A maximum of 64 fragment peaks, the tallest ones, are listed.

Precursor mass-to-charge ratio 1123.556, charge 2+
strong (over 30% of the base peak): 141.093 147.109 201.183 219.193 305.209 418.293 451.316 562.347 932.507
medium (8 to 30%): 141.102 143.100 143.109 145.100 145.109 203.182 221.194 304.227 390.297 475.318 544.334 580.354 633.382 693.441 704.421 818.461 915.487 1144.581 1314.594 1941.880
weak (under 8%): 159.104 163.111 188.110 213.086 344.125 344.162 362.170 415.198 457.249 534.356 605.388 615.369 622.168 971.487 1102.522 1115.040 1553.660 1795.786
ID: [+304.2054]-IGSAANNPDMC[+45.9877]EIEK[+304.2054]
Assignment confidence: almost certain, 99%
Next best: none close
Calculated mass: 2245.1002 Da; Bond coverage: 12 of 14
Ion assignments:
213.086  int(PD)
305.209  intact tag
344.125  int(PDM)
390.297  a1+
418.293  b1+
451.316  y1+
475.318  b2+
534.356  a3+
544.334  b3-H2O+
562.347  b3+
580.354  y2+
605.388  a4+
615.369  b4-H2O+
622.168  int(PDMC[+45.9877]E)
633.382  b4+
693.441  y3+
704.421  b5+
818.461  b6+
915.487  b7-NH3+
932.507  b7+
971.487  y5+
1102.522  y6+
1115.040  parent-NH3++
1144.581  b9+
1314.594  y8+
1553.660  b12+
1795.786  b14+

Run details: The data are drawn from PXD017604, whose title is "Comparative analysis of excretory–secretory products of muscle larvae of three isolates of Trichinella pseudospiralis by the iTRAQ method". The biological material was derived from Trichinella pseudospiralis. Conditions of this sample: material: excretory-secretory products of muscle larvae; time: muscle larva stage; isolates mixed: USA, Australia, Russia (2 channels each). Proteins were digested with trypsin. Mass spectrometer used: Q Exactive.